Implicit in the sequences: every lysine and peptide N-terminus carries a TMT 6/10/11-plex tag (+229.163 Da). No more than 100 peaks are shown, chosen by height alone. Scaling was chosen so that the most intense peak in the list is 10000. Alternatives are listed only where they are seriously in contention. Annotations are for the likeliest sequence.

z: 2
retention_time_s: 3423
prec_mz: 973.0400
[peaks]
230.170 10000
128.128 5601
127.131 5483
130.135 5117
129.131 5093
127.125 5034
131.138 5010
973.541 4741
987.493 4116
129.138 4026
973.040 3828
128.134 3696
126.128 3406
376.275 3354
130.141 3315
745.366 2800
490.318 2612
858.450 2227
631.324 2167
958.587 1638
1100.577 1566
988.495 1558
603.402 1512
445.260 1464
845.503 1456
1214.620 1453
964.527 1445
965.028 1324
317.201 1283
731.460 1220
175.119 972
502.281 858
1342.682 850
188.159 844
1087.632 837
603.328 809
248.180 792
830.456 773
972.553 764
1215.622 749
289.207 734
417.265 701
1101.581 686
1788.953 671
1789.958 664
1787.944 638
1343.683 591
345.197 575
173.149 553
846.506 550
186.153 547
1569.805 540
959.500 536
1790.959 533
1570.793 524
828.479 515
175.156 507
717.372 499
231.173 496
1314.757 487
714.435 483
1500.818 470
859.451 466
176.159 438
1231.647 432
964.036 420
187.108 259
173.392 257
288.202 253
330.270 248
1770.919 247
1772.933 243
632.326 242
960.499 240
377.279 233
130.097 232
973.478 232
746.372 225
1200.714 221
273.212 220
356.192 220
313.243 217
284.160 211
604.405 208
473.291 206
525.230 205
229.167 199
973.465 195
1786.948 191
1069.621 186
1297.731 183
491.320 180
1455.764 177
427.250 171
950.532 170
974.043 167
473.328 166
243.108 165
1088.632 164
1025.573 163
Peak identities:
  126.128 reporter
  127.125 reporter
  127.131 reporter
  128.128 reporter
  128.134 reporter
  129.131 reporter
  129.138 reporter
  130.135 reporter
  130.141 reporter
  131.138 reporter
  230.170 cleaved tag
  231.173 cleaved tag 13C
  243.108 int(NQ)
  289.207 a1
  317.201 b1
  356.192 int(LNQ)
  376.275 y1
  377.279 y1 13C
  417.265 a2
  427.250 b2-H2O
  445.260 b2
  473.291 y2-NH3
  490.318 y2
  491.320 y2 13C
  502.281 b3
  603.328 a4
  603.402 y3
  604.405 y3 13C
  631.324 b4
  632.326 b4 13C
  714.435 y4-NH3
  717.372 a5
  731.460 y4
  745.366 b5
  746.372 b5 13C
  828.479 y5-NH3
  830.456 a6
  845.503 y5
  846.506 y5 13C
  858.450 b6
  859.451 b6 13C
  958.587 y6
  959.500 a7
  960.499 a7 13C
  964.036 precursor-H2O++
  964.527 precursor-NH3++
  965.028 precursor-NH3++ 13C
  973.040 precursor++
  973.541 precursor++ 13C
  974.043 precursor++ 13C2
  987.493 b7
  988.495 b7 13C
  1069.621 y7-H2O
  1087.632 y7
  1088.632 y7 13C
  1100.577 b8
  1101.581 b8 13C
  1200.714 y8
  1214.620 b9
  1215.622 b9 13C
  1297.731 y9-NH3
  1314.757 y9
  1342.682 b10
  1343.683 b10 13C
  1455.764 b11
  1500.818 y11
  1569.805 b12
Top candidate: SQGENLELNQLNK 99%
Molecular formula: C77[13C]8H143N21[15N]2O28 | Theoretical neutral mass: 1944.0682 Da | Error: -1.4 ppm | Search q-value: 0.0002 | Protein match: Eukaryotic translation initiation factor 2A (eIF2A, Q9VNX8) | Order taken from the database: none

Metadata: The sample derives from Drosophila melanogaster. Recorded for this sample: run type: fraction series; strain: w1118; material: thorax (skeletal muscle), male; mixed conditions: age 1 week and 8 weeks; fraction: 10. The protein sample was treated with trypsin for digestion. Measured on Orbitrap Fusion (HCD).